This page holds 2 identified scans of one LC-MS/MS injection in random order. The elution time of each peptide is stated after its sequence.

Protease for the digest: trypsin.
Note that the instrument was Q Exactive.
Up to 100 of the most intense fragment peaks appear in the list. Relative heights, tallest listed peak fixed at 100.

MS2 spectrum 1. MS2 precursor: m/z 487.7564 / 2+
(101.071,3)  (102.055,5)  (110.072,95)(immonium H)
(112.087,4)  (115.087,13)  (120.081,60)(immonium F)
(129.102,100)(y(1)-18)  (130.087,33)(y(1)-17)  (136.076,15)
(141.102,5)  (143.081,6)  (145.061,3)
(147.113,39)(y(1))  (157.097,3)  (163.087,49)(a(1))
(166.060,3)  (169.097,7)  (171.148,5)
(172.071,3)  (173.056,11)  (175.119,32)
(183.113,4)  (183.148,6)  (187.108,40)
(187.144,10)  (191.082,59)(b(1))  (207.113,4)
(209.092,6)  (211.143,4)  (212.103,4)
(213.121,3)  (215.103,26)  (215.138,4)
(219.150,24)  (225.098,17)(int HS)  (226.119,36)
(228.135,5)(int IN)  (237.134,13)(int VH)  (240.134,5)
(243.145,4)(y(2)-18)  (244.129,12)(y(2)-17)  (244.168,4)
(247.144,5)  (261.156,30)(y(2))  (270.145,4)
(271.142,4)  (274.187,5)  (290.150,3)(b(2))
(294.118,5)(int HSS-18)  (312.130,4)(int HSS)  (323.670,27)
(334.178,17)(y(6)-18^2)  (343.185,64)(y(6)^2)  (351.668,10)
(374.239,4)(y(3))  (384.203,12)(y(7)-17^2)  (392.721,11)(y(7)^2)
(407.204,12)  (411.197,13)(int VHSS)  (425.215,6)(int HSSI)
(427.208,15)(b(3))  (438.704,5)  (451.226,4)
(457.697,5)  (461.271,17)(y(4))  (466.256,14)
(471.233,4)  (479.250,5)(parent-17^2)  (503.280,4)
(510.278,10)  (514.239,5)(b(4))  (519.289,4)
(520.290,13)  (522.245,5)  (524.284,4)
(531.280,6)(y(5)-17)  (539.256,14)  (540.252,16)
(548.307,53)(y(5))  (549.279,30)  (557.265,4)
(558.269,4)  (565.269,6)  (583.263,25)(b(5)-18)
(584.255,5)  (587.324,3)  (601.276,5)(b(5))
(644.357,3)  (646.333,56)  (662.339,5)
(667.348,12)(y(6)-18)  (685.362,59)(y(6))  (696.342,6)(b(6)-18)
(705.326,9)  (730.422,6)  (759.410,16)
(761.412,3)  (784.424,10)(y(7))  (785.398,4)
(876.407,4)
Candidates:
1. (carb)-FVHSSINK [0.90]
Elution time: 59.0 minutes

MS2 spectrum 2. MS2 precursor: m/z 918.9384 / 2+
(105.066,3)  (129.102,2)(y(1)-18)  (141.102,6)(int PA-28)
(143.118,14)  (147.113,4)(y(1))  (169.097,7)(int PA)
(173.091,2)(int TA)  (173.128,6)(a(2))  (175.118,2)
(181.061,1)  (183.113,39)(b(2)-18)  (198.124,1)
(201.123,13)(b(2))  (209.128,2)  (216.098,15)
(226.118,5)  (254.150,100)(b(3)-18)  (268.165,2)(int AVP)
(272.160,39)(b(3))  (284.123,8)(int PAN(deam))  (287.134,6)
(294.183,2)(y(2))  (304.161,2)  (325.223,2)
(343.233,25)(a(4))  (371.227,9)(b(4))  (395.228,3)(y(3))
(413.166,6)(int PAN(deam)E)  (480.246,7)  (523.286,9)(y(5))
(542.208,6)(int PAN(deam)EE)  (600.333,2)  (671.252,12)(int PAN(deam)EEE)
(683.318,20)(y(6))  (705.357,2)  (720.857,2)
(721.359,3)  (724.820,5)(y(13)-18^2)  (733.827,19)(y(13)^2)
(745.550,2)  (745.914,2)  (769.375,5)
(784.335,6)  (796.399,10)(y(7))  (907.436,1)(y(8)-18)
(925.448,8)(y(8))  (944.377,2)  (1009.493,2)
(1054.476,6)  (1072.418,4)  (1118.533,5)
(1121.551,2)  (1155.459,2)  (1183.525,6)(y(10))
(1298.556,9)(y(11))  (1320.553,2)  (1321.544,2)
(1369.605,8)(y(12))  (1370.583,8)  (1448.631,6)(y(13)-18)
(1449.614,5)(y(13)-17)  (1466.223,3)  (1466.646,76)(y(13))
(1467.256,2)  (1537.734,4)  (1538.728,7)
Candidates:
1. VTAVPAN(deam)EEEIC(cam)GATFK [0.99]
Elution time: 104.0 minutes